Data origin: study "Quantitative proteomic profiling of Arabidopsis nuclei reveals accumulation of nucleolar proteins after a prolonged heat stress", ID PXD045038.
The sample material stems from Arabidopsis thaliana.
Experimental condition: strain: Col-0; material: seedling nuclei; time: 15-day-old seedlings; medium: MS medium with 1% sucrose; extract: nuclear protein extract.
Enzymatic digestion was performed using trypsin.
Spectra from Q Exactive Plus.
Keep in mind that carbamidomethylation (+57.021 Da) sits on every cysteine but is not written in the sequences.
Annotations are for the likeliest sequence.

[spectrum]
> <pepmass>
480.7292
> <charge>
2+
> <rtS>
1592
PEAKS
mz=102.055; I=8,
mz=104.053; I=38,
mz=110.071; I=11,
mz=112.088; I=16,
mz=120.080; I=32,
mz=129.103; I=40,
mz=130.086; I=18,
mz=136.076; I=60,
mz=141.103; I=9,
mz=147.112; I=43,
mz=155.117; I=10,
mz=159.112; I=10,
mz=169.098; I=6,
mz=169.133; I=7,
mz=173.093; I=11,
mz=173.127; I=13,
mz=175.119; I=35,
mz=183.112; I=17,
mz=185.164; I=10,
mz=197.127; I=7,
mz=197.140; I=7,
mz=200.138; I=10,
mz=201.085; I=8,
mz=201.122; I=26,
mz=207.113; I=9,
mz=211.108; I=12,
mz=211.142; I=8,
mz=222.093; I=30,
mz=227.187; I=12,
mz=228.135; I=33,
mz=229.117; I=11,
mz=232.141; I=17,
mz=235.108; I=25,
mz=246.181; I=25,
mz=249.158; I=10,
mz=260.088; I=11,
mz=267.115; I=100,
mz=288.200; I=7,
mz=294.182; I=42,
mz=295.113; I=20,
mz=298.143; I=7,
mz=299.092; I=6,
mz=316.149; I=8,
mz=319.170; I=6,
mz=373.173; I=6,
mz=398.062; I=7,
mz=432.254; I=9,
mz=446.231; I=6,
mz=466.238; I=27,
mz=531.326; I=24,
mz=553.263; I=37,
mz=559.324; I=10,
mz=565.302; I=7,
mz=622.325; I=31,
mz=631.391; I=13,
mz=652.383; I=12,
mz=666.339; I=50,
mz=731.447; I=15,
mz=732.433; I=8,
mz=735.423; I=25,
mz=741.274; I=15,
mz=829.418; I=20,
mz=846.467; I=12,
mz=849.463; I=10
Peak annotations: 147.112: y1 +K; 294.182: y2 +F; 466.238: y4 +GD; 553.263: y5 +S; 666.339: y6 +L; 829.418: y7 +Y; 295.113: b2 +MY; 129.103: y1-H2O; 130.086: y1-NH3; 267.115: a2; 173.127: int LS-CO; 183.112: int LS-H2O; 201.122: int LS; 260.088: int SGD; 373.173: int LSGD; 104.053: Imm-M; 120.080: Imm-F; 136.076: Imm-Y
Suggested sequence: MYLSGDFK
Reliability: 99%
Theoretical neutral mass: 959.4423 Da; Measured neutral mass: 959.444 Da; Order not fixed by the main ion series: G5-D6